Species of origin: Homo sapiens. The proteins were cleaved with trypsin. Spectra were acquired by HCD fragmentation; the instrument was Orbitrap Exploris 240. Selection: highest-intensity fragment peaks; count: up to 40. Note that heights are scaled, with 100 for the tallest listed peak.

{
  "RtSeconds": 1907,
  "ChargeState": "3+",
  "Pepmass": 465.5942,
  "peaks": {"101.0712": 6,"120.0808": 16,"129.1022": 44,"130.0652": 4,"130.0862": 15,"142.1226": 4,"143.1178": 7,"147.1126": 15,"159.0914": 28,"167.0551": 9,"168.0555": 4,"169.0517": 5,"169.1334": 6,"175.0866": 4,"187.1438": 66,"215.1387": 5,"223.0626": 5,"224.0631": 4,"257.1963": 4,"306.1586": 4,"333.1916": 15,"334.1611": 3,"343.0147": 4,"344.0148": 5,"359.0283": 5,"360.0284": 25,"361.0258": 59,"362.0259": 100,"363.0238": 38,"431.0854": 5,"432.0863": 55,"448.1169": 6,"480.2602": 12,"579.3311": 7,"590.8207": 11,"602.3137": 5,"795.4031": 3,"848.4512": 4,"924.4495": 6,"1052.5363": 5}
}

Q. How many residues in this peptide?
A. Peptide length = 11 residues.

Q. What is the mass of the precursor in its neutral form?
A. In daltons, 1393.761, from (m/z − 1.00728) × 3.

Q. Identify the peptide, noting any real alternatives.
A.
* TIKKETDVFWK (confidence 99%)

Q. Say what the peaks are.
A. 147.1126 -> y1 +K | 333.1916 -> y2 +W | 480.2602 -> y3 +F | 579.3311 -> y4 +V | 795.4031 -> y6 +TD | 924.4495 -> y7 +E | 1052.5363 -> y8 +K | 590.8207 -> y9(2+) +K | 215.1387 -> b2 +TI | 129.1022 -> y1-H2O | 130.0862 -> y1-NH3 | 187.1438 -> a2 | 120.0808 -> F immonium | 159.0914 -> W immonium

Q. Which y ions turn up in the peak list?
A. y1, y2, y3, y4, y6, y7, y8 and y9.

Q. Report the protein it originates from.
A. Replication factor C subunit 1 (RFC1, P35251), residues 541 to 551.

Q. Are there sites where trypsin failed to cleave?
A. The peptide has 2, after K3 and K4.